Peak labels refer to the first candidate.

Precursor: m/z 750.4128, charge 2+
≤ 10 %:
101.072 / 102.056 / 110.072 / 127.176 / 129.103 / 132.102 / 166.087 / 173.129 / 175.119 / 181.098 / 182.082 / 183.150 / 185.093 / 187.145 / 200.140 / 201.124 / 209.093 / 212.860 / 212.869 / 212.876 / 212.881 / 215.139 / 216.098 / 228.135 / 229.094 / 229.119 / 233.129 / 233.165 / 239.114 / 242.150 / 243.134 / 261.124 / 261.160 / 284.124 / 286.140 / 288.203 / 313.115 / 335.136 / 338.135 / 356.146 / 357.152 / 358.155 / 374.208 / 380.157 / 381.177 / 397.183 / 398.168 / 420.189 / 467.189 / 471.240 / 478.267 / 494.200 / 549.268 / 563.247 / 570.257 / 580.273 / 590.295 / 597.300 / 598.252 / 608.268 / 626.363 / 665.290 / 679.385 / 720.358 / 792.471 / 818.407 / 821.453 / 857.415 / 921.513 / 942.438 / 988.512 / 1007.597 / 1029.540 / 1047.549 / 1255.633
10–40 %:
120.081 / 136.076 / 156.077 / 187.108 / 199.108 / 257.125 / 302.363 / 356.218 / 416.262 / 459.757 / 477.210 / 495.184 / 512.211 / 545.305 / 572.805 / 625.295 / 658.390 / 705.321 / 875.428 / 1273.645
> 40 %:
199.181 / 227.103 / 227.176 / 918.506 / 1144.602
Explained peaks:
mz,ion
175.12,y1
288.20,y2
416.26,y3
545.31,y4
658.39,y5
821.45,y6
918.51,y7
459.76,y7²⁺
1047.55,y8
1144.60,y9
572.81,y9²⁺
1273.65,y10
227.18,b2
356.22,b3
1029.54,y8-H2O
1255.63,y10-H2O
199.18,a2
199.11,internal-EP-CO
209.09,internal-EP-H2O
215.14,internal-IE-CO
227.10,internal-EP
233.13,internal-PY-CO
242.15,internal-QL
243.13,internal-IE
261.12,internal-PY
338.14,internal-EPE-H2O
356.15,internal-EPE
374.21,internal-PYL
101.07,Q immonium
102.06,E immonium
136.08,Y immonium
Assignment: IIEPEPYLEQLR
How sure: secure
Formula: C69H110N16O21 | Calculated monoisotopic mass: 1498.8031 Da | Error: +5.3 ppm | Cleavages seen: 10 of 11 | Measured neutral mass: 1498.811 Da | Peptide ends: one end was not made by the enzyme

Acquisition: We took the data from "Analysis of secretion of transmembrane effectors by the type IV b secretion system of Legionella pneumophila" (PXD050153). The sample analysed here came from Legionella pneumophila. Cleavage enzyme: trypsin. The instrument was Q Exactive, and the fragmentation method was HCD.